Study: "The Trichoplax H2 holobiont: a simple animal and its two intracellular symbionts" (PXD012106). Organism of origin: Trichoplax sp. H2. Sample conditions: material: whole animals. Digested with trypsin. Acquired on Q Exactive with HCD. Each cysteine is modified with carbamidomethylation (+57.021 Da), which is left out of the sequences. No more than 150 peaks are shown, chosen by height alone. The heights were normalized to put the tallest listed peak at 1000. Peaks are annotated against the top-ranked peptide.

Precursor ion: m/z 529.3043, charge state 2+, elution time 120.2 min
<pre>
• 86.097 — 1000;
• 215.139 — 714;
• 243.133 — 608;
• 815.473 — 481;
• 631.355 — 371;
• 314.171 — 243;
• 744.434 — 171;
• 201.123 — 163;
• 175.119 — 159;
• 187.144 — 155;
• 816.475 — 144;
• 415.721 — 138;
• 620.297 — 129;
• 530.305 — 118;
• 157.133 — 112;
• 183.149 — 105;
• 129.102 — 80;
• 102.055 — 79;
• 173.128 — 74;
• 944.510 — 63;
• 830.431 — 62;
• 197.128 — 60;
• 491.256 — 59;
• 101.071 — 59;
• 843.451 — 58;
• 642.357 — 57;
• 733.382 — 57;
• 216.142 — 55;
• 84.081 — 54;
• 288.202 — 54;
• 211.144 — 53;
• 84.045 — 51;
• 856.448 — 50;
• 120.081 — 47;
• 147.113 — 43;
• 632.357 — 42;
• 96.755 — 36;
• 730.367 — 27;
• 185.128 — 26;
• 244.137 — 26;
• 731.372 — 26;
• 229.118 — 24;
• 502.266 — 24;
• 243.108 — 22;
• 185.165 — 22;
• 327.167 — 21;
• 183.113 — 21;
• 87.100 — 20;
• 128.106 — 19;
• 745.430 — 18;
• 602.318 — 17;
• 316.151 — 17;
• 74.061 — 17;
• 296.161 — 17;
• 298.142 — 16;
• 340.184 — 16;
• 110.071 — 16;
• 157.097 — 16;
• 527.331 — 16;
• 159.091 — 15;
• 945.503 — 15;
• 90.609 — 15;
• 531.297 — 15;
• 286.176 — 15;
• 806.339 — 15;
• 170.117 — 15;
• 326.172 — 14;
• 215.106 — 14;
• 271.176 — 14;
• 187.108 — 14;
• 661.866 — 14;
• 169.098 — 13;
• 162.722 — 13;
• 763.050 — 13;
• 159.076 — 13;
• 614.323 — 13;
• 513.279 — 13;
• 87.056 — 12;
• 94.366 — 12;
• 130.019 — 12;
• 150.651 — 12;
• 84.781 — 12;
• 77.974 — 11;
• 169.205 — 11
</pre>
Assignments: y1 +R = 175.119 | y2 +L = 288.202 | y5 +TNQ = 631.355 | y6 +L = 744.434 | y7 +A = 815.473 | y8 +E = 944.510 | b2 +LE = 243.133 | b3 +A = 314.171 | y2-NH3 = 271.176 | y4-NH3 = 513.279 | y5-NH3 = 614.323 | b3-H2O = 296.161 | a2 = 215.139 | a3 = 286.176 | int(AL-CO) = 157.133 | int(AL) = 185.128 | int(NQ) = 243.108 | imm T = 74.061 | imm E-H2O = 84.045 | imm L/I = 86.097 | imm N = 87.056 | imm Q = 101.071 | imm E = 102.055 | imm L/I M+1 = 87.100 | a2 M+1 = 216.142 | b2 M+1 = 244.137 | y5 M+1 = 632.357 | y7 M+1 = 816.475
Suggested sequence: LEALTNQLR
Estimated probability: 0.99
Share of listed intensity explained: 68%
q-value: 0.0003
Measured neutral mass: 1056.594 Da
Order not shown by the fragments: T5-Q7